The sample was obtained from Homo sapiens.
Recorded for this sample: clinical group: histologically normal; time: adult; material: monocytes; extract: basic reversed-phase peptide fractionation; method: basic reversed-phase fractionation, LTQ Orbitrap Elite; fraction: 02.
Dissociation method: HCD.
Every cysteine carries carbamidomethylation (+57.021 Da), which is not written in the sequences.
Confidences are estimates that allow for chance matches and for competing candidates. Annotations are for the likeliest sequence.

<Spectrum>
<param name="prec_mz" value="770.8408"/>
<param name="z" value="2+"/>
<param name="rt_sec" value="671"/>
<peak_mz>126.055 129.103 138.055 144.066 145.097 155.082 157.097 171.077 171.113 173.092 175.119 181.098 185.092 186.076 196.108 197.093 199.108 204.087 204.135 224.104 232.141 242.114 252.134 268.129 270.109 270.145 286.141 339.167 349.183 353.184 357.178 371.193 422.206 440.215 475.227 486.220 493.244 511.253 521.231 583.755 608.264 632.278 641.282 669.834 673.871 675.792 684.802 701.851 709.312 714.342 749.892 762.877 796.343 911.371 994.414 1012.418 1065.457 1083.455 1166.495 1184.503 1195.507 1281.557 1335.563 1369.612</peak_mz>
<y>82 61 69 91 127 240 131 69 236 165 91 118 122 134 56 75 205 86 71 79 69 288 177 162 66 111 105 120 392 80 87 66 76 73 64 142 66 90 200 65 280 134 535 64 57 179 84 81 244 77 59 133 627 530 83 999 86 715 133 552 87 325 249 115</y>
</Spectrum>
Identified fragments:
m/z 145.097: a2
m/z 155.082: b2-H2O
m/z 157.097: int. SP-CO
m/z 171.113: int. PT-CO
m/z 173.092: b2
m/z 175.119: y1
m/z 181.098: int. PT-H2O
m/z 185.092: int. SP
m/z 199.108: int. PT
m/z 242.114: b3-H2O
m/z 252.134: int. PTA-H2O
m/z 268.129: int. TSP-H2O
m/z 270.145: int. PTA
m/z 286.141: int. TSP
m/z 339.167: b4-H2O
m/z 349.183: y3
m/z 357.178: b4
m/z 371.193: int. PTAT
m/z 440.215: b5-H2O
m/z 486.220: int. PTATD
m/z 511.253: b6-H2O
m/z 521.231: y5
m/z 583.755: y12-H2O²⁺
m/z 608.264: y6
m/z 632.278: y13-H2O²⁺
m/z 641.282: y13²⁺
m/z 675.792: y14-H2O²⁺
m/z 684.802: y14²⁺
m/z 709.312: y7
m/z 796.343: y8
m/z 911.371: y9
m/z 994.414: y10-H2O
m/z 1012.418: y10
m/z 1083.455: y11
m/z 1166.495: y12-H2O
m/z 1184.503: y12
m/z 1281.557: y13
Possible peptides: {"ATSPTATDSTSGDSSR": "99%"}
PTMs: none; Chemical formula: C58H97N19O30; Calculated mass: 1539.6649 Da; Precursor mass error: +1.4 ppm; Matched intensity: 80%; Backbone bonds with an ion: 12 of 15; Protein match: UV excision repair protein RAD23 homolog B (RAD23B, P54727); Protein's organism: Homo sapiens; Precursor neutral mass: 1539.667 Da